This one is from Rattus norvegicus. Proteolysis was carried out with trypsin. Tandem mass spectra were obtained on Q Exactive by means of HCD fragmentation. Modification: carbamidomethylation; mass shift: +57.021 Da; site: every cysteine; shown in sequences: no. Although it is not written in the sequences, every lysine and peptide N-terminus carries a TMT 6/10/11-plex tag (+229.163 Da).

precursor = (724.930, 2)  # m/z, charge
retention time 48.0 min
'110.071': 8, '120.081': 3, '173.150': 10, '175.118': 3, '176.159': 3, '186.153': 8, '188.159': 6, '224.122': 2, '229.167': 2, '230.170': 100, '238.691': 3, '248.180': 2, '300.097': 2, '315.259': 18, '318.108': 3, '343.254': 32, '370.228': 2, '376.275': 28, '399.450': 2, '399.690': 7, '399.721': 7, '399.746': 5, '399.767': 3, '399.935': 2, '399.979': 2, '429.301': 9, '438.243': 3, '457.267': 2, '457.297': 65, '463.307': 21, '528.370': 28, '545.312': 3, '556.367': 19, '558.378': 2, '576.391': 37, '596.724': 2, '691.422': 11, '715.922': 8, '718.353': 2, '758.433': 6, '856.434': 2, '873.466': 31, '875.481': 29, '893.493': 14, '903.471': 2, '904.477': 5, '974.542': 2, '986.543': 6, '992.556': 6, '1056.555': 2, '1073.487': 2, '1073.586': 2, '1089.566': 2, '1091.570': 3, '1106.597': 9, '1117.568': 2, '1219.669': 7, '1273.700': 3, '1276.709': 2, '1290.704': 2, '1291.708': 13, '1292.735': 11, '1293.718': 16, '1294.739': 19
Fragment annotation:
- 376.275: y1 +K
- 463.307: y2 +S
- 576.391: y3 +L
- 691.422: y4 +D
- 893.493: y5 +W(ox)
- 992.556: y6 +V
- 1106.597: y7 +N
- 343.254: b1 +L
- 457.297: b2 +N
- 556.367: b3 +V
- 758.433: b4 +W(ox)
- 873.466: b5 +D
- 986.543: b6 +L
- 1073.586: b7 +S
- 558.378: y3-H2O
- 875.481: y5-H2O
- 438.243: y5-H2O²⁺
- 974.542: y6-H2O
- 1089.566: y7-NH3
- 856.434: b5-NH3
- 1056.555: b7-NH3
- 315.259: a1
- 429.301: a2
- 528.370: a3
- 715.922: prec-H2O²⁺
- 318.108: internal-W(ox)D
- 230.170: tag ion
What it could be: {"LNVW(ox)DLSK": 0.90}
PTMs: oxidation on W4; Theoretical neutral mass: 1447.8441 Da; Bonds covered: 7 of 7